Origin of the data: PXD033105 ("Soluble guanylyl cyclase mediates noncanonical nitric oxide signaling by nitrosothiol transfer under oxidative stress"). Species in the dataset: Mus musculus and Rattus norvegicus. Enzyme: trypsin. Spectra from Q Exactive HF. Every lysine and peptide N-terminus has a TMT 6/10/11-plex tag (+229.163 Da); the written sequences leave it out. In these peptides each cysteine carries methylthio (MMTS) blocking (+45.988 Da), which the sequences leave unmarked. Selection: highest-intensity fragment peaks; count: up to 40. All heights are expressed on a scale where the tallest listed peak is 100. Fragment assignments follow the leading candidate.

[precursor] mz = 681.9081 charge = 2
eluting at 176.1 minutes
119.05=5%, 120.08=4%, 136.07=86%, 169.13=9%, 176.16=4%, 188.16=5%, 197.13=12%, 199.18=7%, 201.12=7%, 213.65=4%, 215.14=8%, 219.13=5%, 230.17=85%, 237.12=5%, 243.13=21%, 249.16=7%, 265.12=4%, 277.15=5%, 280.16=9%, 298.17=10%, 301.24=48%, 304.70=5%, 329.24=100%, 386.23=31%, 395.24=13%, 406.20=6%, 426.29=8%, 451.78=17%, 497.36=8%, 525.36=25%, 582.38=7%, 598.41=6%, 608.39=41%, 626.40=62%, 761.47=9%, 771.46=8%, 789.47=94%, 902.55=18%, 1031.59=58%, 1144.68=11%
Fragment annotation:
329.24 b1
789.47 b5
136.07 Y immonium
230.17 tag ion
626.40 b4
1031.59 b7
301.24 a1
608.39 b4-H2O
525.36 b3
243.13 int. LE
902.55 b6
197.13 int. PV
1144.68 b8
298.17 int. PVT
169.13 int. PV-CO
761.47 a5
280.16 int. PVT-H2O
215.14 int. LE-CO
426.29 b2
771.46 b5-H2O
497.36 a3
201.12 y2-H2O
249.16 int. YL-CO
598.41 a4
406.20 int. YLE
277.15 int. YL
237.12 int. TY-CO
219.13 y2
265.12 int. TY
Suggested sequence: VPVTYLELLS - 0.99
PTMs: only the fixed ones | Formula: C62[13C]4H108N11[15N]O18 | Error: +0.5 ppm | Backbone bonds with an ion: 8 of 9 | Neutral mass: 1361.802 Da | Order not fixed by the main ion series: L9-S10